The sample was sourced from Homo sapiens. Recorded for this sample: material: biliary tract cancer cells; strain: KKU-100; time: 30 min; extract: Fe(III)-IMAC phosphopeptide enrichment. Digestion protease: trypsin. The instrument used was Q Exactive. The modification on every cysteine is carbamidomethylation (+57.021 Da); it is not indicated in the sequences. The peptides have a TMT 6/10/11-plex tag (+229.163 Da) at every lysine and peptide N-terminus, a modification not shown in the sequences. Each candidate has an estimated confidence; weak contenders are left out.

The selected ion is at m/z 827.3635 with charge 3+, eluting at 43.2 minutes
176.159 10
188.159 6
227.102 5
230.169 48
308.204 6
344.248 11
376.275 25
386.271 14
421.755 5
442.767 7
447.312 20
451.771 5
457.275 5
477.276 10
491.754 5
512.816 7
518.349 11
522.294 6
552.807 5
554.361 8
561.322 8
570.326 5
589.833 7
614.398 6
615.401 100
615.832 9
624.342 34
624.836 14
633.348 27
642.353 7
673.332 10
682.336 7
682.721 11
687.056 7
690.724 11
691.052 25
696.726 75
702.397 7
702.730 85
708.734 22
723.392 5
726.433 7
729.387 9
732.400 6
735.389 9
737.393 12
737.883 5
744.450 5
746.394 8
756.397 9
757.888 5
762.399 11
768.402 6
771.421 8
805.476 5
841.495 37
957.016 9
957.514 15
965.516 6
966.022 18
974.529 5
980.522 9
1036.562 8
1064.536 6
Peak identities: y1 (376.275), y2 (447.312), y3 (518.349), y4 (615.401), y4++ (308.204), y5 (744.450), y6 (841.495), b1 (386.271), b6++ (491.754), y5-H2O (726.433), b3-H3PO4 (554.361), b6-H3PO4++ (442.767), a3 (624.342), intact tag (230.169)
Putative IDs:
1. RVS[+79.9663]SSRS[+79.9663]VS[+79.9663]GS[+79.9663]PEPAAK [45%]
2. RVSS[+79.9663]SRS[+79.9663]VS[+79.9663]GS[+79.9663]PEPAAK [30%]
3. RVSSS[+79.9663]RS[+79.9663]VS[+79.9663]GS[+79.9663]PEPAAK [20%]
The doubt is over which residue is modified.
Species: Homo sapiens
Neutral mass: 2479.069 Da